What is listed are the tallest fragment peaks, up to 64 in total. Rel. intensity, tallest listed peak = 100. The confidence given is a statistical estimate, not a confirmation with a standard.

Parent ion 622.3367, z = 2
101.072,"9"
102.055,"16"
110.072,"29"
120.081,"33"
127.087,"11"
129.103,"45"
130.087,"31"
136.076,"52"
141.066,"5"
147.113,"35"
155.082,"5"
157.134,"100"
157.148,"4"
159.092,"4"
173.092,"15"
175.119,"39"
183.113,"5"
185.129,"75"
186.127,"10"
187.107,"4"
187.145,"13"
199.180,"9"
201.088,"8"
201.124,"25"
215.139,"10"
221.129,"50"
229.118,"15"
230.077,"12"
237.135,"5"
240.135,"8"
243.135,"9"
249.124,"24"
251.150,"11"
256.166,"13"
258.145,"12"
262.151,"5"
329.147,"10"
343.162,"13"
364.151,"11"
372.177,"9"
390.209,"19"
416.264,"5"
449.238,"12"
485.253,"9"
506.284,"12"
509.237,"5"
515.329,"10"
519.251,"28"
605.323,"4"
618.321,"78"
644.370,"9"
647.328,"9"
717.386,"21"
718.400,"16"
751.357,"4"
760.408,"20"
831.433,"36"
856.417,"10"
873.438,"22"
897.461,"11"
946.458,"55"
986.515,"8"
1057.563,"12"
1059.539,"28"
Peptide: ALLDNVVEQSR (near certain, 99%)
Modifications: none; Theoretical neutral mass: 1242.6568 Da; Error: +1.6 ppm; Share of listed intensity explained: 43%; Bond coverage: 9 of 10; Protein match: SWIRM domain-containing protein (PTTT1_LOCUS28232, A0A8J9S944); Neutral mass: 1242.659 Da; Residues the ladder does not order: A1-L2
Fragment assignments: 101.072 (Q immonium), 102.055 (E immonium), 157.134 (a2), 175.119 (y1), 185.129 (b2), 262.151 (y2), 329.147 (internal DNV), 343.162 (internal LDN), 390.209 (y3), 519.251 (y4), 618.321 (y5), 717.386 (y6), 831.433 (y7), 946.458 (y8), 1059.539 (y9)

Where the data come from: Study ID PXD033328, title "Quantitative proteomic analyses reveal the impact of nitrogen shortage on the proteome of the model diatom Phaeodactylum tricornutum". The biological material was derived from Phaeodactylum tricornutum. Sample details: strain: Pt1 CCMP2561; material: cells; time: 7 days. The peptides result from digestion with trypsin. Instrument used: Q Exactive HF. Fragmentation used: HCD.